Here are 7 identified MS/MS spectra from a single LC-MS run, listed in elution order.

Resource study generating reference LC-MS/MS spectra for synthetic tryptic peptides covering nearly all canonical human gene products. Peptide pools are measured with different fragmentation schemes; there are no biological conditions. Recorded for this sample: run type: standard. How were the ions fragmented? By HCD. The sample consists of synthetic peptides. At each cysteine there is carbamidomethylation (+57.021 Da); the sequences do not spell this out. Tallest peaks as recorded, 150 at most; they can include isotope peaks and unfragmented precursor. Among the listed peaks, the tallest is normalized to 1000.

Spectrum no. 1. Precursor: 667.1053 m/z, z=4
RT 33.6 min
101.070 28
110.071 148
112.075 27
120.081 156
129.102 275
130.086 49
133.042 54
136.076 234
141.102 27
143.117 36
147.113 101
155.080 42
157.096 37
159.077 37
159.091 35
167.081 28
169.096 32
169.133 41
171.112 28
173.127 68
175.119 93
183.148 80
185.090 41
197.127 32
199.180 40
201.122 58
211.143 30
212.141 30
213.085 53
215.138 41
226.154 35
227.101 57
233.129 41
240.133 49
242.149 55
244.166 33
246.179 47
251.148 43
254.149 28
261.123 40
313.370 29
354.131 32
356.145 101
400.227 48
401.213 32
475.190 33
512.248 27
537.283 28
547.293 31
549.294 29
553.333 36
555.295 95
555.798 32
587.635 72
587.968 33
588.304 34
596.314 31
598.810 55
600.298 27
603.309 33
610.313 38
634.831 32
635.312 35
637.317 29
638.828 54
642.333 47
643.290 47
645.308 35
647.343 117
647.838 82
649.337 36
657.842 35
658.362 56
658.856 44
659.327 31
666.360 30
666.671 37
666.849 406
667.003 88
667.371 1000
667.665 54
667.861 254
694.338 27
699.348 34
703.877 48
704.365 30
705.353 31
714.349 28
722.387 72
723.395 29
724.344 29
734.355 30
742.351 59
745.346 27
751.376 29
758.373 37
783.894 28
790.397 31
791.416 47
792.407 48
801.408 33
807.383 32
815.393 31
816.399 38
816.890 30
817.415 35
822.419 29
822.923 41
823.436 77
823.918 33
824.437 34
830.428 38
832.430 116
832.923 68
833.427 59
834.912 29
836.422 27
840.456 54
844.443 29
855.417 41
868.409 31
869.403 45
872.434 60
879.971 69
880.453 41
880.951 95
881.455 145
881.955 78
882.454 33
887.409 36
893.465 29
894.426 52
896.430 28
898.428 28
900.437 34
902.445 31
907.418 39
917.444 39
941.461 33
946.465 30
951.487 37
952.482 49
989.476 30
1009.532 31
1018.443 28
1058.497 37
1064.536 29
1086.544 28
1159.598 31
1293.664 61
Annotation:
y1 +R 175.119
y6 722.387
y7 +T 823.436
y11 1293.664
y11²⁺ 647.343
y14²⁺ +SAD 783.894
y15²⁺ +P 832.430
y15³⁺ 555.295
y16²⁺ +P 880.951
y16³⁺ 587.635
b2 +QL 242.149
b5 +TPL 553.333
y4-NH3 537.283
y6-NH3 705.353
y11-NH3²⁺ 638.828
y16-NH3²⁺ 872.434
y18-NH3²⁺ 951.487
a1 101.070
imm(H) 110.071
y16³⁺+i 587.968
y16³⁺+2i 588.304
y6+i 723.395
y7+i 824.437
y16²⁺+i 881.455
y16²⁺+2i 881.955
y16²⁺+3i 882.454
Sequence: QLTPLPPSAPPSADDNIKTPAEHLR
Est. probability: 90%
Formula: C117H189N33O38
Theoretical neutral mass: 2664.3871 Da
Mass error: +1.9 ppm
Precursor neutral mass: 2664.392 Da

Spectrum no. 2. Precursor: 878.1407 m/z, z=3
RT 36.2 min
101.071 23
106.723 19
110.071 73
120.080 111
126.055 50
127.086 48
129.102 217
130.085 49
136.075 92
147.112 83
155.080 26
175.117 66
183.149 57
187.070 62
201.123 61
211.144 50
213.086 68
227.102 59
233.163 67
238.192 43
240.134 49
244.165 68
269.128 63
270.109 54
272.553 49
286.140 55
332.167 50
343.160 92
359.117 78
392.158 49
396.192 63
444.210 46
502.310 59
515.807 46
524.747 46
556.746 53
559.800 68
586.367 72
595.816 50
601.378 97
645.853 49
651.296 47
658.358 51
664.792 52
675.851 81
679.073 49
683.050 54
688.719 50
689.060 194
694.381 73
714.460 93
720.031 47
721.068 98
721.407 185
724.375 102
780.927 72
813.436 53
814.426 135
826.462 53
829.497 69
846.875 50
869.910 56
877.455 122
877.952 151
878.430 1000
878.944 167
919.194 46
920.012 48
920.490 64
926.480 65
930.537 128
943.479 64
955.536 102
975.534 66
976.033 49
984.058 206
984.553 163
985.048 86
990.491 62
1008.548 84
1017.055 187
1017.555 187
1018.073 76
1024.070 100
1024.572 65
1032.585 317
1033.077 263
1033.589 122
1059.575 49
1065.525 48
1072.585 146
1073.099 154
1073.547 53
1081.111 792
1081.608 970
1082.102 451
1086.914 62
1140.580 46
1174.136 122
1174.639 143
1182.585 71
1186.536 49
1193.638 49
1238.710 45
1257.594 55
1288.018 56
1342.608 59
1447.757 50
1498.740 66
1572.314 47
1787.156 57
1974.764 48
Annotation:
y1 +K 147.112
y4 +AQR 502.310
y5 +V 601.378
y6 +I 714.460
y7 +D 829.497
y8 +T 930.537
y12²⁺ 658.358
y18²⁺ 984.058
y19²⁺ +P 1032.585
y20²⁺ +P 1081.111
y22²⁺ +GE 1174.136
b3 +GDL 286.140
b4 +G 343.160
y1-H2O 129.102
y1-NH3 130.085
y18-NH3²⁺ 975.534
y19-NH3²⁺ 1024.070
y20-NH3²⁺ 1072.585
NLTD internal 444.210
imm(Q) 101.071
y18-NH3²⁺+i 976.033
y18²⁺+i 984.553
y18²⁺+2i 985.048
y19-NH3²⁺+i 1024.572
y20²⁺+i 1081.608
y20²⁺+2i 1082.102
y22²⁺+i 1174.639
Sequence: GDLGEPPPTRPTVGTNLTDIVAQRK
Est. probability: 99%
Formula: C113H190N34O38
Theoretical neutral mass: 2631.3980 Da
Mass error: +0.9 ppm
Precursor neutral mass: 2631.400 Da

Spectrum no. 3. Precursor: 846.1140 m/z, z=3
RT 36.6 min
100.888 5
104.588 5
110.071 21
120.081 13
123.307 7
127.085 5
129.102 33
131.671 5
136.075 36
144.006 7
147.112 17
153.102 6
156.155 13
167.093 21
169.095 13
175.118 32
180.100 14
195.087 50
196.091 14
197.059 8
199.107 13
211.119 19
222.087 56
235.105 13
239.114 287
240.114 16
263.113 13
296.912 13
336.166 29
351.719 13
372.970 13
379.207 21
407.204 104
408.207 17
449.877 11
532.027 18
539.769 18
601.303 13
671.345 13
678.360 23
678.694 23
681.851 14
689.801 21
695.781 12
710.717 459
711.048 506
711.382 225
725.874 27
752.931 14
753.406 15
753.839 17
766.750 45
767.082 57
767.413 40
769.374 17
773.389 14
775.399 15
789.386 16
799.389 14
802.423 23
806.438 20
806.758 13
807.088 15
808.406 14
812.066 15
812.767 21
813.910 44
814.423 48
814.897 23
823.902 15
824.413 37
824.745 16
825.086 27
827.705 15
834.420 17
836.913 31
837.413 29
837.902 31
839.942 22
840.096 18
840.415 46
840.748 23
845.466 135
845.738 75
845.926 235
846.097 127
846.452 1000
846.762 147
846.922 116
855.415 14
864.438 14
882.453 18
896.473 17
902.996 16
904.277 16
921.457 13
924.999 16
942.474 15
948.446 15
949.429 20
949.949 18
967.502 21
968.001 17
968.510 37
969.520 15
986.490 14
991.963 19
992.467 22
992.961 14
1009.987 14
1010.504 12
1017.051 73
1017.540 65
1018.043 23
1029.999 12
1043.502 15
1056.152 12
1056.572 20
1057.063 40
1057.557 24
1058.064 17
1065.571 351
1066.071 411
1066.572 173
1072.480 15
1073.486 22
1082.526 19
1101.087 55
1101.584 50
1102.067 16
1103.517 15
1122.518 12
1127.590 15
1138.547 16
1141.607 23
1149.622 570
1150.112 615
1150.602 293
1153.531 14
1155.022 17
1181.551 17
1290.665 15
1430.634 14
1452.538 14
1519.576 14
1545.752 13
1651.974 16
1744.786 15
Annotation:
y1 +R 175.118
y16²⁺ 839.942
y17²⁺ +L 896.473
y18²⁺ +G 924.999
y19²⁺ +S 968.510
y20²⁺ +P 1017.051
y21²⁺ +P 1065.571
y22²⁺ +A 1101.087
y23²⁺ +P 1149.622
y23³⁺ 766.750
b2 +TH 239.114
b3 +P 336.166
b4 +A 407.204
b6 +PP 601.303
y7-H2O 806.438
y21-H2O²⁺ 1056.572
y21-NH3²⁺ 1057.063
a2 211.119
a4 379.207
parent-H2O³⁺ 840.096
PA internal 169.095
SF internal 235.105
imm(H) 110.071
imm(F) 120.081
b4+i 408.207
y23³⁺+i 767.082
y23³⁺+2i 767.413
y21-NH3²⁺+i 1057.557
y21-NH3²⁺+2i 1058.064
y21²⁺+i 1066.071
y21²⁺+2i 1066.572
y22²⁺+i 1101.584
Sequence: THPAPPSGLSSPQIGTLASRTASFR
Est. probability: 90%
Formula: C110H178N34O35
Theoretical neutral mass: 2535.3194 Da
Mass error: +0.3 ppm
Precursor neutral mass: 2535.320 Da

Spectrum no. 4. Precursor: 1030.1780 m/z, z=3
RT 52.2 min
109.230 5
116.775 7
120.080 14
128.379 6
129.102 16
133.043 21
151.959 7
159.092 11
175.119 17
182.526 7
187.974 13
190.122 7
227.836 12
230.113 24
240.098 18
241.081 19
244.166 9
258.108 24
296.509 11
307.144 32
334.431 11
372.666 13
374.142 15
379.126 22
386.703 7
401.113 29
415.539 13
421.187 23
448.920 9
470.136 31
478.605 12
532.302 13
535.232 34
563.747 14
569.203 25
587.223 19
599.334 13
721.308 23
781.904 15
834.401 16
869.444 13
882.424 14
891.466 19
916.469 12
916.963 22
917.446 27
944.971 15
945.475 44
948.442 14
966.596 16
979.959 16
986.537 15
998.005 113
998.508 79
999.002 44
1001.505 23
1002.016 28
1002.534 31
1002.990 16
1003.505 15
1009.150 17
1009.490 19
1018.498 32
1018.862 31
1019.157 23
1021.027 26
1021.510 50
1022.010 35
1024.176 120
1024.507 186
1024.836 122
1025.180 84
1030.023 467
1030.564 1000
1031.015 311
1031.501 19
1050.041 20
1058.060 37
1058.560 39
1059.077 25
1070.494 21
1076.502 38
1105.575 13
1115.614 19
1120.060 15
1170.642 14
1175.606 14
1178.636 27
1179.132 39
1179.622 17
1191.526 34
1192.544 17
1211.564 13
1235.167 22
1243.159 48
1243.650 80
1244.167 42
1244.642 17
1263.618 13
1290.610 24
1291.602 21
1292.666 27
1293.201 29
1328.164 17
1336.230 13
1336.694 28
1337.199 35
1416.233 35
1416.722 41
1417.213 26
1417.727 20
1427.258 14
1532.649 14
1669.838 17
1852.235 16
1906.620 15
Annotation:
y2 +CK 307.144
y3 +N 421.187
y4 +N 535.232
y5 +W 721.308
y6 +L 834.401
y7 +N 948.442
y8 +Q 1076.502
y9 +D 1191.526
y10 +V 1290.610
y15²⁺ 944.971
y16²⁺ +I 1001.505
y17²⁺ +L 1058.060
y19²⁺ +QI 1178.636
y20²⁺ +E 1243.159
y21²⁺ +V 1292.666
y22²⁺ +S 1336.230
y23²⁺ +C 1416.233
b2 +QE 258.108
y1-H2O 129.102
y18-H2O²⁺ 1105.575
b2-H2O 240.098
b2-NH3 241.081
b3-NH3 401.113
b5-NH3 587.223
b9-NH3 1070.494
b15-NH3²⁺ 891.466
b17-H2O²⁺ 998.005
b20-H2O²⁺ 1175.606
a2 230.113
parent-H2O³⁺ 1024.176
imm(C(cam)) 133.043
imm(W) 159.092
b17-H2O²⁺+i 998.508
b17-H2O²⁺+2i 999.002
y16²⁺+i 1002.016
parent-H2O³⁺+i 1024.507
parent-H2O³⁺+2i 1024.836
y17²⁺+i 1058.560
y19²⁺+i 1179.132
Sequence: QECSVEQILISRELLVDQNLWNNCK
Est. probability: 99%
Formula: C131H214N38O44S2
Theoretical neutral mass: 3087.5118 Da
Mass error: +0.1 ppm
Precursor neutral mass: 3087.512 Da

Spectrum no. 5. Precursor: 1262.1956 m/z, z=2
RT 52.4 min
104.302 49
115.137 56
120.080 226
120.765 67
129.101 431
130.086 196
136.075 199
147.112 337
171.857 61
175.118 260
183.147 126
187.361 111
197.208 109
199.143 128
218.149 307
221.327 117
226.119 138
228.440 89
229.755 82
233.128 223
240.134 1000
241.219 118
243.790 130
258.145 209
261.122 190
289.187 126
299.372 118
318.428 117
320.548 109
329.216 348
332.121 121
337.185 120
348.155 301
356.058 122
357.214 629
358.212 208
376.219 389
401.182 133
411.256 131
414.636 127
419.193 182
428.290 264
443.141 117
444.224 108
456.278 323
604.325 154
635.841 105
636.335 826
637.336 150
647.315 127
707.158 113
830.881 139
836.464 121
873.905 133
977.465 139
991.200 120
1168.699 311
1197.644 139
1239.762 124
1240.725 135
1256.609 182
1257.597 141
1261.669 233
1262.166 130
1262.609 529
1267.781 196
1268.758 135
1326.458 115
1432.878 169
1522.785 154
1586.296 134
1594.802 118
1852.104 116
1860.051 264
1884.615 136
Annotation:
y1 +K 147.112
y2 +A 218.149
y3 +A 289.187
y4 +S 376.219
y6 +PY 636.335
y12 1256.609
b3 +GSL 258.145
b4 +V 357.214
b5 +V 456.278
b12 1168.699
b13 +V 1267.781
y1-H2O 129.101
y1-NH3 130.086
y4-H2O 358.212
b3-H2O 240.134
a4 329.216
a5 428.290
VV internal 199.143
PY-CO internal 233.128
PY internal 261.122
PYS internal 348.155
PYSA internal 419.193
imm(F) 120.080
imm(Y) 136.075
y6+i 637.336
Sequence: GSLVVVSSLLGRVPTSFSTPYSAAK
Est. probability: 90%
Formula: C114H187N29O35
Theoretical neutral mass: 2522.3744 Da
Mass error: +0.9 ppm
Precursor neutral mass: 2522.377 Da

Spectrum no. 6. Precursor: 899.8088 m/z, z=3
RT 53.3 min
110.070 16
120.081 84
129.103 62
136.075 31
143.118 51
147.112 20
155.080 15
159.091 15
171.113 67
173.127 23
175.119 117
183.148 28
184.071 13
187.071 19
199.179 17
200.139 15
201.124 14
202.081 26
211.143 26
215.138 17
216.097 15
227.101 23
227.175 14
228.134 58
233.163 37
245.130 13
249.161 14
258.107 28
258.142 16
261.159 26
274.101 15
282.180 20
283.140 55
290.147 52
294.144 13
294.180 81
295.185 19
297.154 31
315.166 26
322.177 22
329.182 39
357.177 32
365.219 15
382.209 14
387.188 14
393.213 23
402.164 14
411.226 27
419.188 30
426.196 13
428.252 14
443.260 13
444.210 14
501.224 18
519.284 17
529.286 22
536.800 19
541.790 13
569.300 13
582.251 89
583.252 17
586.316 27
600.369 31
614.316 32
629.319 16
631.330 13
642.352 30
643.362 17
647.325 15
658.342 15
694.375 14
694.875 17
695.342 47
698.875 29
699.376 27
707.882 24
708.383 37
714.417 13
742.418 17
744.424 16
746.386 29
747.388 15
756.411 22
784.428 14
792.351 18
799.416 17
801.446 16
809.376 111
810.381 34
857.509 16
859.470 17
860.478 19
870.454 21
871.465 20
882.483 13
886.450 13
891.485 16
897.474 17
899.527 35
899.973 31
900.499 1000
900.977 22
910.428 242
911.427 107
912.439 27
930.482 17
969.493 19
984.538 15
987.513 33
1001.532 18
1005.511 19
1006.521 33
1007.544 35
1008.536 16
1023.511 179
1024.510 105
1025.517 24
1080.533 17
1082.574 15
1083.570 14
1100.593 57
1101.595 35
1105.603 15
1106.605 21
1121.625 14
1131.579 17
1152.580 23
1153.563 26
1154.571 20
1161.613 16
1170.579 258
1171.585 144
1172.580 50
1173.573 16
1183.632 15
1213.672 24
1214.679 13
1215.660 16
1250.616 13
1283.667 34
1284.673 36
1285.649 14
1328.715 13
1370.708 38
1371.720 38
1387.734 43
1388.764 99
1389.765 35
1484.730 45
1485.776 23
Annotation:
y1 +R 175.119
y2 +D 290.147
y3 +E 419.188
y4 +Y 582.251
y5 +L 695.342
y6 +N 809.376
y7 +T 910.428
y8 +L 1023.511
y9 +F 1170.579
y10 +L 1283.667
y11 +S 1370.708
y12 +N 1484.730
b2 +VA 171.113
b3 +G 228.134
b4 +E 357.177
b5 +S 444.210
b6 +G 501.224
b7 +L 614.316
b11 987.513
b12 +L 1100.593
b13 +I 1213.672
b15²⁺ +NS 707.882
y3-NH3 402.164
y6-NH3 792.351
y8-H2O 1005.511
y9-H2O 1152.580
y9-NH3 1153.563
y15-H2O²⁺ 897.474
b5-H2O 426.196
b11-H2O 969.493
b12-H2O 1082.574
b12-H2O²⁺ 541.790
b15-H2O²⁺ 698.875
a2 143.118
a3 200.139
a4 329.182
a7 586.316
SL-CO internal 173.127
NS-H2O internal 184.071
GE internal 187.071
LI-CO internal 199.179
SL internal 201.124
NS internal 202.081
TL internal 215.138
TN internal 216.097
LI internal 227.175
LF-CO internal 233.163
AGE internal 258.107
LF internal 261.159
GES internal 274.101
INS-H2O internal 297.154
INS internal 315.166
ESGL internal 387.188
LINS internal 428.252
imm(F) 120.081
imm(Y) 136.075
y4+i 583.252
b15-H2O²⁺+i 699.376
b15²⁺+i 708.383
y6+i 810.381
y7+i 911.427
y8+i 1024.510
y8+2i 1025.517
b12-H2O+i 1083.570
b12+i 1101.595
y9-NH3+i 1154.571
y9+i 1171.585
y9+2i 1172.580
b13+i 1214.679
y10+i 1284.673
y11+i 1371.720
Sequence: VAGESGLGKSTLINSLFLTNLYEDR
Est. probability: 99%
Formula: C119H193N31O40
Theoretical neutral mass: 2696.4021 Da
Mass error: +0.9 ppm
Precursor neutral mass: 2696.405 Da

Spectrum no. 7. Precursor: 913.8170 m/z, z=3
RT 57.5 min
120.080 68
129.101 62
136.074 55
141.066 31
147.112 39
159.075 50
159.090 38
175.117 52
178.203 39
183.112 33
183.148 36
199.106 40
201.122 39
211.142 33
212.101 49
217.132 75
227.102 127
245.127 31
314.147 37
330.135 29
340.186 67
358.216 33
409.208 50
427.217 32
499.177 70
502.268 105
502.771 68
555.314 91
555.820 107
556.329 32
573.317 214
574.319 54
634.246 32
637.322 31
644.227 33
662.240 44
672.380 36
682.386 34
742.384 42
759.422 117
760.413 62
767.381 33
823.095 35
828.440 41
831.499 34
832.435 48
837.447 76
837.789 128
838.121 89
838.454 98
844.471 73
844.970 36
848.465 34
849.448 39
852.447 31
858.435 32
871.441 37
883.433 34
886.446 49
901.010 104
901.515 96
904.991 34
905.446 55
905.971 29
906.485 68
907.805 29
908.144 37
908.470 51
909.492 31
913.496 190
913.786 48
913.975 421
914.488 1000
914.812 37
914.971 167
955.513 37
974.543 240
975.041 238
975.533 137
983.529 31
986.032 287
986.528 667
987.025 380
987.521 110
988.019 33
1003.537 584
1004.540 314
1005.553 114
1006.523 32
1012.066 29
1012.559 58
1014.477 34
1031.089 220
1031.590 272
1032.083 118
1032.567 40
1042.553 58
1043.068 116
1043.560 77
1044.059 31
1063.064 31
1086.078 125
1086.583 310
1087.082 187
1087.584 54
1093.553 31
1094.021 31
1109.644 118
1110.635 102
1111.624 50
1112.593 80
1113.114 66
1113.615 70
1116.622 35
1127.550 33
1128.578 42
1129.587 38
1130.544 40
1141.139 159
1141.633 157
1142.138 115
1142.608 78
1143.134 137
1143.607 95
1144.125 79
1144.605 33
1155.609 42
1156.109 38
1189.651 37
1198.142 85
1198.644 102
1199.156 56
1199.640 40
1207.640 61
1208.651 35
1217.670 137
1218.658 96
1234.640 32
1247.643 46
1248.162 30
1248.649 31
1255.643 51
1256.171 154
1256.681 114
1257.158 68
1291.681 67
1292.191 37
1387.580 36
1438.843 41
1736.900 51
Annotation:
y1 +R 175.117
y5 573.317
y6 +V 672.380
y7 +S 759.422
y8 +F 906.485
y9 +P 1003.537
y9²⁺ 502.268
y10 +L 1116.622
y11 +T 1217.670
y15²⁺ 844.471
y16²⁺ +L 901.010
y17²⁺ +F 974.543
y18²⁺ +L 1031.089
y20²⁺ +GY 1141.139
y21²⁺ +N 1198.142
y22²⁺ +D 1255.643
y22³⁺ 837.447
b2 +GT 159.075
b16 1736.900
y7-NH3 742.384
y9-NH3 986.528
y21-NH3²⁺ 1189.651
b2-H2O 141.066
b3-H2O 212.101
b6-NH3 499.177
b7-NH3 662.240
parent-H2O³⁺ 907.805
TV-H2O internal 183.112
LP-CO internal 183.148
TV internal 201.122
LP internal 211.142
PF-CO internal 217.132
PF internal 245.127
imm(F) 120.080
imm(Y) 136.074
y9²⁺+i 502.771
y5+i 574.319
y22³⁺+i 837.789
y22³⁺+2i 838.121
y22³⁺+3i 838.454
y15²⁺+i 844.970
y16²⁺+i 901.515
parent-H2O³⁺+i 908.144
y17²⁺+i 975.041
y9+i 1004.540
y18²⁺+i 1031.590
y18²⁺+2i 1032.083
y20²⁺+i 1141.633
y20²⁺+2i 1142.138
y21²⁺+i 1198.644
Sequence: GTADNGYLFLNRTVTLPFSVPIMGR
Est. probability: 99%
Formula: C124H195N33O35S
Theoretical neutral mass: 2738.4214 Da
Mass error: +2.8 ppm
Precursor neutral mass: 2738.429 Da